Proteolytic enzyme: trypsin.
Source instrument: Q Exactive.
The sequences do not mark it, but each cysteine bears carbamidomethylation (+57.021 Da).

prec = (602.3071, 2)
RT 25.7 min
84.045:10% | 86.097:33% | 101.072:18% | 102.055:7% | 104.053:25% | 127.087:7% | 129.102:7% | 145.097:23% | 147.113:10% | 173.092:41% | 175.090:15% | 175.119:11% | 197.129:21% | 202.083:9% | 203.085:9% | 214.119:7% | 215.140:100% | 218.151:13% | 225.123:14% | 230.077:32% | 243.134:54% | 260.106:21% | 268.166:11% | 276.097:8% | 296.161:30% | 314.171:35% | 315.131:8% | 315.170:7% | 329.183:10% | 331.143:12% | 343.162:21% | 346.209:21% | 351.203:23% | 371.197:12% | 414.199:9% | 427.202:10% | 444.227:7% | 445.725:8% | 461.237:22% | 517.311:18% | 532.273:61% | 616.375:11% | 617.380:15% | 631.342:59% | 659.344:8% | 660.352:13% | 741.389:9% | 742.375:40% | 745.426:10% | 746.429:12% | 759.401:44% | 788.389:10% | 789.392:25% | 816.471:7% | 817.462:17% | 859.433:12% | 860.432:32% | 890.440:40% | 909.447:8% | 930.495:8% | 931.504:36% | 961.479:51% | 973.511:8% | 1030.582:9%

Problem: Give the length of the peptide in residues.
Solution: 11 residues.

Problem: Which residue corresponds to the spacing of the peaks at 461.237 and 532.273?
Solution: That is a gap of 71.036, so it matches alanine (A) (residue mass 71.037).

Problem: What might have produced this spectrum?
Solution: ELAMQVADQAK - 0.99

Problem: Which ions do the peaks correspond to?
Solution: 215.140 (a2+); 532.273 (y5+); 631.342 (y6+); 243.134 (b2+); 961.479 (y9+); 759.401 (y7+); 742.375 (y7-NH3+); 890.440 (y8+); 314.171 (b3+); 86.097 (imm(L/I)); 296.161 (b3-H2O+); 104.053 (imm(M)); 461.237 (y4+); 346.209 (y3+); 260.106 (int(MQ)); 101.072 (imm(Q)); 175.090 (int(AM-CO)); 225.123 (b2-H2O+); 218.151 (y2+); 331.143 (int(AMQ)); 371.197 (y7-H2O++); 84.045 (imm(E-H2O)); 147.113 (y1+); 427.202 (b4-H2O+); 329.183 (y3-NH3+); 203.085 (int(AM)); 741.389 (y7-H2O+); 414.199 (int(QVAD)); 315.131 (int(ADQ)); 445.725 (y8++); 102.055 (a1+); 444.227 (int(LAMQ)); 129.102 (y1-H2O+); 315.170 (b3+ isotope)